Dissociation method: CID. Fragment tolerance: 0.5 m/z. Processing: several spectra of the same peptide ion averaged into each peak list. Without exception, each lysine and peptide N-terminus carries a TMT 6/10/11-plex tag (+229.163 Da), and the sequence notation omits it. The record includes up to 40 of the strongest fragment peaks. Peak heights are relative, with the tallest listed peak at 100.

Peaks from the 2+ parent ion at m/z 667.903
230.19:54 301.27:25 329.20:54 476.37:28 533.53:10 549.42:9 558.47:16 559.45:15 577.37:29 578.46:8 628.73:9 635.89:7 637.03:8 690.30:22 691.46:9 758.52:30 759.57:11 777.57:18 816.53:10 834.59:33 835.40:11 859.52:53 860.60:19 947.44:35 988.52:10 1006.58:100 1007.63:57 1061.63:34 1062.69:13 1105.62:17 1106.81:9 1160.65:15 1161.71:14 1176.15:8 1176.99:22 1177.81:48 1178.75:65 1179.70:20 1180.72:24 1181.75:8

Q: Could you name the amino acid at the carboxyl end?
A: That is arginine (R).

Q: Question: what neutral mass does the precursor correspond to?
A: Using (m/z − 1.00728) × 2, the mass is 1333.791 Da.

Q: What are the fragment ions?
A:
301.27	a1
329.20	b1
476.37	b2
549.42	a3
558.47	y5
577.37	b3
578.46	b3+i
690.30	b4
691.46	b4+i
758.52	y7
777.57	b5
816.53	b6-H2O
834.59	b6
835.40	b6+i
859.52	y8
860.60	y8+i
947.44	b7
988.52	y9-H2O
1006.58	y9
1007.63	y9+i
1061.63	b8
1062.69	b8+i
1160.65	b9

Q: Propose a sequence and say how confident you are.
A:
- VFTLSGLNVR	99%

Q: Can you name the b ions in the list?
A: b1, b2, b3, b4, b5, b6, b7, b8 and b9.